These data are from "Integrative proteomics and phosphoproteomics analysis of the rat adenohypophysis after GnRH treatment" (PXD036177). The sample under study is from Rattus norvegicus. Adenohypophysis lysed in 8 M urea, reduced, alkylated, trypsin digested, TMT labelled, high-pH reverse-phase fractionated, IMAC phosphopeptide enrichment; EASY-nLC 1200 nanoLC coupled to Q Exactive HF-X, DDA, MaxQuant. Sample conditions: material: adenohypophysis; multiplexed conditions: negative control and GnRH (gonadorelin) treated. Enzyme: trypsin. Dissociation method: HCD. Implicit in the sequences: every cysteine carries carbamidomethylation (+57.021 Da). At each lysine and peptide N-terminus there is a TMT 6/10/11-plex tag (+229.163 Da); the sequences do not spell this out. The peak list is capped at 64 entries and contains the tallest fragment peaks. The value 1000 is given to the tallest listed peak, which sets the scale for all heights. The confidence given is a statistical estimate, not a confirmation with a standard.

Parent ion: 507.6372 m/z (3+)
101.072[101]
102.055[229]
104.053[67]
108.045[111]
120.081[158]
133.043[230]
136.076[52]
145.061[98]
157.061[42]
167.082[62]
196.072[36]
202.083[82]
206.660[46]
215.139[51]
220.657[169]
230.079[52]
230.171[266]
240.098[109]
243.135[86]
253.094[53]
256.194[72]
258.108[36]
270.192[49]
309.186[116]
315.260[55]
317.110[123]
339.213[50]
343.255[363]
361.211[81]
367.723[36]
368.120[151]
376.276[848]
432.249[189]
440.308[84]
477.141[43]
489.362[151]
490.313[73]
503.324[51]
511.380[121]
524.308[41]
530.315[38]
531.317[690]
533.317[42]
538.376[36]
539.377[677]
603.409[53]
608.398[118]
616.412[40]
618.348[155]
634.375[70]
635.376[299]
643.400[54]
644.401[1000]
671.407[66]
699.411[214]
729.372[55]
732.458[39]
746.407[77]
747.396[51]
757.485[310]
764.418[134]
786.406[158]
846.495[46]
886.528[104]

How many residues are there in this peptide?
Residue count: 9.

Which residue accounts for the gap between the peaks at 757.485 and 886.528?
It works out to 129.043, which fits glutamate (E) (residue mass 129.043).

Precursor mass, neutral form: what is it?
With 1.00728 as the proton mass, (m/z − 1.00728) × 3 = 1519.890 Da.

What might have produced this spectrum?
  MAVLLEQMK (0.99)

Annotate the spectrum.
101.072: Imm-Q
102.055: Imm-E
104.053: Imm-M
215.139: int(LE-28)
230.171: cleaved tag
240.098: int(EQ-18)
243.135: int(LE)
258.108: int(EQ)
361.211: b1
376.276: y1
432.249: b2
503.324: a3
531.317: b3
618.348: y3-17
635.376: y3
644.401: b4
746.407: y4-18
747.396: y4-17
757.485: b5
764.418: y4
886.528: b6